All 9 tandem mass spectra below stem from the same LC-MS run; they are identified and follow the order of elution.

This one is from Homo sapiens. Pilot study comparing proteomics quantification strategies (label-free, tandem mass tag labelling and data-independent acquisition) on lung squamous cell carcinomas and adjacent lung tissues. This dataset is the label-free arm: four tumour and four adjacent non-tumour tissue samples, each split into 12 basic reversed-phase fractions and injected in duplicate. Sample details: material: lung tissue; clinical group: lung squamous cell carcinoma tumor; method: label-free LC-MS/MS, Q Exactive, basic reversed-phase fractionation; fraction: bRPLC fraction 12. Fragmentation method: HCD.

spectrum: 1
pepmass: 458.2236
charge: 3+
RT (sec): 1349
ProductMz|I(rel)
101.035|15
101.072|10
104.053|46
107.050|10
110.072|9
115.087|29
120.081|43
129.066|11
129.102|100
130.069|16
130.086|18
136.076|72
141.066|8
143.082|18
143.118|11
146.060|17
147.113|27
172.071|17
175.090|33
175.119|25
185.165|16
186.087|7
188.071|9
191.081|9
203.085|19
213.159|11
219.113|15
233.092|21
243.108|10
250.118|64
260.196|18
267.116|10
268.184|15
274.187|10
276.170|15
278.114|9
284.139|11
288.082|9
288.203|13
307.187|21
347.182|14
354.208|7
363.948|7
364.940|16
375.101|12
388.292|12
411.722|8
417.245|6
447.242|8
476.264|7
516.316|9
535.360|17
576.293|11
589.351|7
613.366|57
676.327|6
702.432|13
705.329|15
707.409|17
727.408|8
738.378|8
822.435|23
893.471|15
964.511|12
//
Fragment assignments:
* 129.102 = y1-H2O+
* 136.076 = Y immonium
* 250.118 = a2+
* 104.053 = M immonium
* 120.081 = F immonium
* 147.113 = y1+
* 822.435 = y7+
* 130.086 = y1-NH3+
* 260.196 = y2+
* 707.409 = y6+
* 535.360 = y4+
* 893.471 = y8+
* 268.184 = y4++
* 964.511 = y9+
* 388.292 = y3+
* 288.082 = DGD internal
* 278.114 = b2+
* 411.722 = y7++
* 447.242 = y8++
* 354.208 = y6++
Best hit: NYMAADGDFKIK (99%)
Neutral mass: 1371.649 Da

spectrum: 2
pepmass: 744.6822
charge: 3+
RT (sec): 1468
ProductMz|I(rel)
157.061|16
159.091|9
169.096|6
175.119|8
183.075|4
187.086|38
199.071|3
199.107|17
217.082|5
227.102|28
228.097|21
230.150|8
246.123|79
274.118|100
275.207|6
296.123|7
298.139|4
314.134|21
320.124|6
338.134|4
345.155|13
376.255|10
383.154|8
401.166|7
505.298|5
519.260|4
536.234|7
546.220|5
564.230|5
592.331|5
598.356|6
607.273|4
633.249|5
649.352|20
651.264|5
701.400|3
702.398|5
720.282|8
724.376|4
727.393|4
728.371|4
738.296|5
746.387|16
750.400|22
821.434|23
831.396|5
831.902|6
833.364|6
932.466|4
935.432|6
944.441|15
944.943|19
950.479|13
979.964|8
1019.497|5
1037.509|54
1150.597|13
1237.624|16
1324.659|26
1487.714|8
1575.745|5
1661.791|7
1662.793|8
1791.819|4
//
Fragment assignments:
* 274.118 = b2+
* 246.123 = a2+
* 1037.509 = y10+
* 227.102 = PE internal
* 1324.659 = y13+
* 821.434 = y8+
* 750.400 = y7+
* 314.134 = PES internal
* 649.352 = y6+
* 944.943 = y18++ 13C
* 199.107 = PE-CO internal
* 1237.624 = y12+
* 944.441 = y18++
* 950.479 = y9+
* 345.155 = b3+
* 1150.597 = y11+
* 376.255 = y3+
* 159.091 = W immonium
* 979.964 = y19++
* 230.150 = TK internal
* 1487.714 = y14+
* 1662.793 = y16+ 13C
* 1661.791 = y16+
* 296.123 = PES-H2O internal
* 401.166 = PESS internal
* 320.124 = SSY-H2O internal
* 275.207 = y2+
* 935.432 = y18-H2O++
* 169.096 = AP internal
* 831.902 = y16++ 13C
* 217.082 = ES internal
* 1019.497 = y10-H2O+
* 651.264 = PESSYS internal
* 505.298 = y4+
* 592.331 = y5+
* 831.396 = y16++
* 564.230 = PESSY internal
* 298.139 = APE internal
* 338.134 = SSY internal
* 932.466 = y9-H2O+
* 519.260 = y10++
* 199.071 = ES-H2O internal
Best hit: SWAPESSYSSISEATGSETKK (99%)
Neutral mass: 2231.025 Da

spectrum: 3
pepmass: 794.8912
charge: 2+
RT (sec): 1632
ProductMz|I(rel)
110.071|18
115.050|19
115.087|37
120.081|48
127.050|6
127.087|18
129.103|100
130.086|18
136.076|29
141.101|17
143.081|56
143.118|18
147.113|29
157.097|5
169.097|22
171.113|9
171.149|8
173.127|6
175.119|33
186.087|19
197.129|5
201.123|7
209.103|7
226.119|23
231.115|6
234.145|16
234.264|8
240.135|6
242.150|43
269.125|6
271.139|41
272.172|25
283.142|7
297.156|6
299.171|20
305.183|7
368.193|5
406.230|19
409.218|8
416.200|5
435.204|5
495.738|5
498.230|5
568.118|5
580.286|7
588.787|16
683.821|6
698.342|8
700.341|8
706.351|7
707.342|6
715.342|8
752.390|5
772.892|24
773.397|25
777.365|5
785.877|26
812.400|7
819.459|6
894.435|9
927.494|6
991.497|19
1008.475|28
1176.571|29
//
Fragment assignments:
* 129.103 = y1-H2O+
* 143.081 = b1+
* 242.150 = b2+
* 271.139 = VGN internal
* 115.087 = a1+
* 1176.571 = y11+
* 147.113 = y1+
* 1008.475 = y9+
* 299.171 = b3+
* 406.230 = y4+
* 130.086 = y1-NH3+
* 588.787 = y11++
* 234.145 = y2+
* 894.435 = y8+
* 715.342 = y14-NH3++
* 283.142 = NPA internal
* 305.183 = y3+
* 269.125 = GNP internal
* 498.230 = PANTN internal
* 368.193 = VGNP internal
* 495.738 = y9-H2O++
Best hit: (carb)-VVGNPANTNC(cam)LTASK (99%)
Neutral mass: 1587.768 Da

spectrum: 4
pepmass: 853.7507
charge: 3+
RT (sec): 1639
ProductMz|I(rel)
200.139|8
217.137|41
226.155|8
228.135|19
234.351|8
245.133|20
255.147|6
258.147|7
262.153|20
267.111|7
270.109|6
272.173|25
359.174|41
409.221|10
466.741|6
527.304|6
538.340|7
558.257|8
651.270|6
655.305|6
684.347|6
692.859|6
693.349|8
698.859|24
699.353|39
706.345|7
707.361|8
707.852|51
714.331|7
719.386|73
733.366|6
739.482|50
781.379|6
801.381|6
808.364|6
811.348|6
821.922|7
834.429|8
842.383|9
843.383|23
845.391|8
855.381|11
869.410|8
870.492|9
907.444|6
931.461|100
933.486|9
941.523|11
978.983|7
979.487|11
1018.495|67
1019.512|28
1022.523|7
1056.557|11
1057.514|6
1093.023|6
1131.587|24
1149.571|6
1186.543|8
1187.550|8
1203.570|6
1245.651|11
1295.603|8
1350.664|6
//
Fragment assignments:
* 931.461 = y8+
* 719.386 = y6+
* 1018.495 = y9+
* 359.174 = b3+
* 217.137 = a2+
* 272.173 = y2+
* 1131.587 = y10+
* 245.133 = b2+
* 228.135 = LN internal
* 979.487 = y17++ 13C
* 1245.651 = y11+
* 1187.550 = b10+ 13C
* 200.139 = LN-CO internal
* 834.429 = y7+
* 869.410 = b7+
* 1186.543 = b10+
* 267.111 = HE internal
* 978.983 = y17++
* 255.147 = y2-NH3+
* 1149.571 = y20-NH3++
* 270.109 = PDG internal
Best hit: MLNLMHETTDKNLSPDGQYVPR (90%)
Neutral mass: 2558.230 Da

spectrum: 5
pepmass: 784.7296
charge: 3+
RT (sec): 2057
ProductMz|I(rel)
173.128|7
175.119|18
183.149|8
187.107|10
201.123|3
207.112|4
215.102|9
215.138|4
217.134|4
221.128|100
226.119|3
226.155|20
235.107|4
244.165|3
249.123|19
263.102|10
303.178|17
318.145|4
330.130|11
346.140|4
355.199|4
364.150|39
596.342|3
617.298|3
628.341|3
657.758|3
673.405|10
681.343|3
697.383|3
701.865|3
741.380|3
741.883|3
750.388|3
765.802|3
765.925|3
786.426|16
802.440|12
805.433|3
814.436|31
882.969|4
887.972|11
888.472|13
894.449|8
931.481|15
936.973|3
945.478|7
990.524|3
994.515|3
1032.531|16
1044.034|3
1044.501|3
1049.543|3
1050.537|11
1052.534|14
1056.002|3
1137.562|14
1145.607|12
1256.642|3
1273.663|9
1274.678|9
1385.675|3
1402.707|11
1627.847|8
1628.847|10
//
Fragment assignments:
* 221.128 = a2+
* 364.150 = b3+
* 814.436 = y14++
* 226.155 = PK internal
* 249.123 = b2+
* 1032.531 = y9+
* 931.481 = y8+
* 1052.534 = y18++
* 888.472 = y15++ 13C
* 1145.607 = y10+
* 802.440 = y7+
* 1402.707 = y12+
* 330.130 = DVD internal
* 887.972 = y15++
* 187.107 = DV-CO internal
* 673.405 = y6+
* 263.102 = FD internal
* 1628.847 = y14+ 13C
* 215.102 = DV internal
* 1273.663 = y11+
* 1627.847 = y14+
* 945.478 = y16++
* 215.138 = LT internal
* 346.140 = b3-H2O+
* 235.107 = FD-CO internal
* 355.199 = PKE internal
* 701.865 = y12++
* 596.342 = PKEQL internal
* 628.341 = y11-H2O++
* 765.925 = y13++
* 1256.642 = y11-NH3+
* 1385.675 = y12-NH3+
* 697.383 = PKEQLT internal
* 805.433 = y14-H2O++
* 936.973 = y16-NH3++
* 1044.034 = y18-NH3++
Best hit: TFDVDFPKEQLTEEAREGIK (99%)
Neutral mass: 2351.167 Da

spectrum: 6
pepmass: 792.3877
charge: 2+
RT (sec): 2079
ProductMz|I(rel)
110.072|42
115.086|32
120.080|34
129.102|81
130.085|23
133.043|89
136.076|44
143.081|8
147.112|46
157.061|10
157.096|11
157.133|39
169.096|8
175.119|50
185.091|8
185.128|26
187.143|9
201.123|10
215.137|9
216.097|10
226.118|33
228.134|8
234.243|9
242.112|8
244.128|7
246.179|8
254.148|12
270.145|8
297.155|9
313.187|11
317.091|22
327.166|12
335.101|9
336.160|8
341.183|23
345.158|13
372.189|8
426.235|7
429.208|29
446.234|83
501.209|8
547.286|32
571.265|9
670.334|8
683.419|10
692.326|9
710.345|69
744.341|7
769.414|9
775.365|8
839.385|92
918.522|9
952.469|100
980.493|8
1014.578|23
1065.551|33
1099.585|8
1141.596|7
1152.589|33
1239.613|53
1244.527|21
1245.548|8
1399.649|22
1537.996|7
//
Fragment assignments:
* 952.469 = y8+
* 839.385 = y7+
* 133.043 = C(cam) immonium
* 446.234 = y4+
* 710.345 = y6+
* 1239.613 = y11+
* 175.119 = y1+
* 136.076 = Y immonium
* 157.133 = a2+
* 1152.589 = y10+
* 1065.551 = y9+
* 547.286 = y5+
* 429.208 = y4-NH3+
* 185.128 = b2+
* 317.091 = C(cam)SS-H2O internal
* 1399.649 = y12+
* 345.158 = b3+
* 157.096 = PS-CO internal
* 201.123 = SL internal
* 335.101 = C(cam)SS internal
* 692.326 = y6-H2O+
* 185.091 = PS internal
* 501.209 = b5-H2O+
Best hit: ALC(cam)SSLLEYTPSSR (99%)
Neutral mass: 1582.761 Da

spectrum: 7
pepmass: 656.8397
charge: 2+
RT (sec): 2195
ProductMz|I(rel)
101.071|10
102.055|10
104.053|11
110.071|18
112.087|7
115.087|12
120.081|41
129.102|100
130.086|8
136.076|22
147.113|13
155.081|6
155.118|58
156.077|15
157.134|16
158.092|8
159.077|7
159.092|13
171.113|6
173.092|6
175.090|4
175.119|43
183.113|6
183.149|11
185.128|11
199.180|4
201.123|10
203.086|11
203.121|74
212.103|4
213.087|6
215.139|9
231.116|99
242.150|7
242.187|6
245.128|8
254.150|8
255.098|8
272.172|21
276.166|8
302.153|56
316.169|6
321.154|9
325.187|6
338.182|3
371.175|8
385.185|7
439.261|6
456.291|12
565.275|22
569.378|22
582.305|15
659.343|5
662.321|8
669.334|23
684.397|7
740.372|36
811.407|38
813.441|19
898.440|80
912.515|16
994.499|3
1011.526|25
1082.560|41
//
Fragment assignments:
* 231.116 = b2+
* 898.440 = y8+
* 203.121 = a2+
* 302.153 = b3+
* 175.119 = y1+
* 1082.560 = y10+
* 120.081 = F immonium
* 811.407 = y7+
* 740.372 = y6+
* 1011.526 = y9+
* 669.334 = y5+
* 136.076 = Y immonium
* 565.275 = y4-NH3+
* 157.134 = AL-CO internal
* 582.305 = y4+
* 203.086 = MA internal
* 104.053 = M immonium
* 185.128 = AL internal
* 201.123 = LS internal
* 321.154 = y2-NH3+
* 245.128 = PF internal
* 158.092 = y1-NH3+
* 159.077 = SA internal
* 112.087 = R-NH3 immonium
* 316.169 = MAL internal
* 183.113 = LS-H2O internal
* 175.090 = MA-CO internal
* 338.182 = y2+
* 994.499 = y9-NH3+
Best hit: VMALSAASPFYR (99%)
Neutral mass: 1311.665 Da

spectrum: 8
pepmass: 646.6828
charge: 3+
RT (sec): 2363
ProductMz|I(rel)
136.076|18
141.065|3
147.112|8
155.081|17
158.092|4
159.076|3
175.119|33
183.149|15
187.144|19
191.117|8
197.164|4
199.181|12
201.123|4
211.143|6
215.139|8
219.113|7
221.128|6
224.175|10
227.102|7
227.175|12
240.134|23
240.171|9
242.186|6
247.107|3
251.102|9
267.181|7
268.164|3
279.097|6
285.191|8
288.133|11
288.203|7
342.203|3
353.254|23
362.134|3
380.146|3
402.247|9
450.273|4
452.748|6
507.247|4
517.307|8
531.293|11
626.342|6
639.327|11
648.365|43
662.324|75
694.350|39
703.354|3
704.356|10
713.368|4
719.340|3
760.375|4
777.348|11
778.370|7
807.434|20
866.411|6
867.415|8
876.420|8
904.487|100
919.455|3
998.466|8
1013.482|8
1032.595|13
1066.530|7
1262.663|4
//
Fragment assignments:
* 904.487 = y7+
* 694.350 = y5+
* 175.119 = y1+
* 807.434 = y6+
* 136.076 = Y immonium
* 1032.595 = y8+
* 531.293 = y4+
* 704.356 = y11-H2O++
* 402.247 = y3+
* 285.191 = b2+
* 267.181 = b2-H2O+
* 288.203 = y2+
* 452.748 = y7++
* 713.368 = y11++
* 158.092 = y1-NH3+
* 1262.663 = y10+
* 362.134 = DYT-H2O internal
* 380.146 = DYT internal
* 268.164 = b2-NH3+
* 342.203 = LLD internal
Best hit: (carb)-KLLDYTEKPLYENLR (99%)
Neutral mass: 1937.027 Da

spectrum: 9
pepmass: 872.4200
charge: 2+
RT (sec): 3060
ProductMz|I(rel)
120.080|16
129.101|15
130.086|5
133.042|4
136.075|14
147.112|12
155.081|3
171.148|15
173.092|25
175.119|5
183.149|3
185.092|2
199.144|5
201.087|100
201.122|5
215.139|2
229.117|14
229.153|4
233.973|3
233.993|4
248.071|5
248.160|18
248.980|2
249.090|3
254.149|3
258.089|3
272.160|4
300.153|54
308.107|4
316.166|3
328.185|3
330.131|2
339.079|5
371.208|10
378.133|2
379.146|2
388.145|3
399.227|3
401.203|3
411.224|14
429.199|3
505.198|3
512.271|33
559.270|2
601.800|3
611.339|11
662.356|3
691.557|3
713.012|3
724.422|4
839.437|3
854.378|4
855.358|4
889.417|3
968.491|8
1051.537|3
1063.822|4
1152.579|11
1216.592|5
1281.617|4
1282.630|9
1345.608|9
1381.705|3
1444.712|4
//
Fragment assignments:
* 201.087 = b2+
* 300.153 = b3+
* 512.271 = y4+
* 173.092 = a2+
* 248.160 = y2+
* 129.101 = y1-H2O+
* 171.148 = VV-CO internal
* 229.117 = EV internal
* 411.224 = y3+
* 136.075 = Y immonium
* 147.112 = y1+
* 1152.579 = y10-CH4SO+
* 611.339 = y5+
* 1345.608 = y11+
* 968.491 = y8+
* 201.122 = VT internal
* 199.144 = VV internal
* 130.086 = y1-NH3+
* 1216.592 = y10+
* 724.422 = y6+
* 1281.617 = y11-CH4SO+
* 272.160 = a3+
* 1444.712 = y12+
* 505.198 = M(ox)EDL internal
* 839.437 = y7+
* 249.090 = TM(ox) internal
* 399.227 = b4+
* 328.185 = EVV internal
* 378.133 = ETM(ox) internal
Best hit: AEVVETM(ox)EDLVTYTK (99%)
Neutral mass: 1742.825 Da